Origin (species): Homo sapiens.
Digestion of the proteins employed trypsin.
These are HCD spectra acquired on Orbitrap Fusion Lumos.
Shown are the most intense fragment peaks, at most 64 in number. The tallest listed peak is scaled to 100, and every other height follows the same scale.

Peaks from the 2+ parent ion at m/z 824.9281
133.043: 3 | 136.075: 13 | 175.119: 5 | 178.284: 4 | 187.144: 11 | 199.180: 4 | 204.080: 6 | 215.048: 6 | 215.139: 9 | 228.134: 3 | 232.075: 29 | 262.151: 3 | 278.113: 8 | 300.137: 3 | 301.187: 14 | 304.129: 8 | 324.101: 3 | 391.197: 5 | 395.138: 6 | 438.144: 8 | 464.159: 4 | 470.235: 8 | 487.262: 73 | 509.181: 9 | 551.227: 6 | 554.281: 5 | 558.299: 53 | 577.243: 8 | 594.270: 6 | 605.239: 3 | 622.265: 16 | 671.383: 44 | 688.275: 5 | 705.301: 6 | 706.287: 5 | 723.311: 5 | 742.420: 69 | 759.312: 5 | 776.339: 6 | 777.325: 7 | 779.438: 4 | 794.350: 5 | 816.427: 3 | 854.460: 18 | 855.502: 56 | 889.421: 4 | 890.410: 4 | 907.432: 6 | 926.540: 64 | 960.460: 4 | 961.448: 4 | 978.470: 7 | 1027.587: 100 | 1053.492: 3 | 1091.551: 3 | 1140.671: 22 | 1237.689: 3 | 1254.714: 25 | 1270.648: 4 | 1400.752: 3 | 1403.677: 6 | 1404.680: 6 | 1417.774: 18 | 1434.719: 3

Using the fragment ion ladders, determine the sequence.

The precursor has m/z 824.9281 and charge 2+, which gives a neutral mass of 1647.842 Da.

y ions, from the C-terminus, starting at water plus a proton (19.018):
y1 175.119: +156.101 = R
y2 262.151: +87.032 = S
y4 487.262: +225.111 = a gap that may be P + Q (this step gives no order)
y5 558.299: +71.037 = A
y6 671.383: +113.084 = L/I
y7 742.420: +71.037 = A
y8 855.502: +113.082 = L/I
y9 926.540: +71.038 = A
y10 1027.587: +101.047 = T
y11 1140.671: +113.084 = L/I
y12 1254.714: +114.043 = N
y13 1417.774: +163.060 = Y
The whole peptide (MH+) lies 231.07 above the last y ion, matching a gap that may be A + C(+57.02) (this step gives no order)

The b series goes from the N-terminus, and its starting value is a proton (1.007):
b2 232.075: +231.068 = a gap that may be A + C(+57.02) (this step gives no order)
b3 395.138: +163.063 = Y
b4 509.181: +114.043 = N
b5 622.265: +113.084 = L/I
b6 723.311: +101.046 = T
b7 794.350: +71.039 = A
b8 907.432: +113.082 = L/I
b9 978.470: +71.038 = A
b10 1091.551: +113.081 = L/I

Result: [231.068]YNLTALALA[225.111]SR, incomplete where a mass is shown. Mass does not tell L from I, so L stands for either.

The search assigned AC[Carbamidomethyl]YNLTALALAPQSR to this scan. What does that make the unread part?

The gap of 231.068 is AC[Carbamidomethyl], calculated 231.068.
The gap of 225.111 is PQ, calculated 225.111.
Peptide mass: 1647.840 Da (calculated).

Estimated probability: 99%
Peaks accounted for: C(cam) immonium at 133.043 | Y immonium at 136.075 | y1 at 175.119 | LT-CO internal at 187.144 | a2 at 204.080 | LT internal at 215.139 | NL internal at 228.134 | b2 at 232.075 | y2 at 262.151 | YN internal at 278.113 | C[Carbamidomethyl]Y internal at 324.101 | YNL internal at 391.197 | b3 at 395.138 | C[Carbamidomethyl]YN internal at 438.144 | y4-NH3 at 470.235 | y4 at 487.262 | b4 at 509.181 | C[Carbamidomethyl]YNL internal at 551.227 | y5 at 558.299 | a5 at 594.270 | b5-NH3 at 605.239 | b5 at 622.265 | y6 at 671.383 | b6-H2O at 705.301 | b6-NH3 at 706.287 | b6 at 723.311 | y7 at 742.420 | b7-H2O at 776.339 | b7-NH3 at 777.325 | b7 at 794.350 | y8 at 855.502 | b8-H2O at 889.421 | b8-NH3 at 890.410 | b8 at 907.432 | y9 at 926.540 | b9-H2O at 960.460 | b9-NH3 at 961.448 | b9 at 978.470 | y10 at 1027.587 | b10 at 1091.551 | y11 at 1140.671 | y12-NH3 at 1237.689 | y12 at 1254.714 | y13-NH3 at 1400.752 | y13 at 1417.774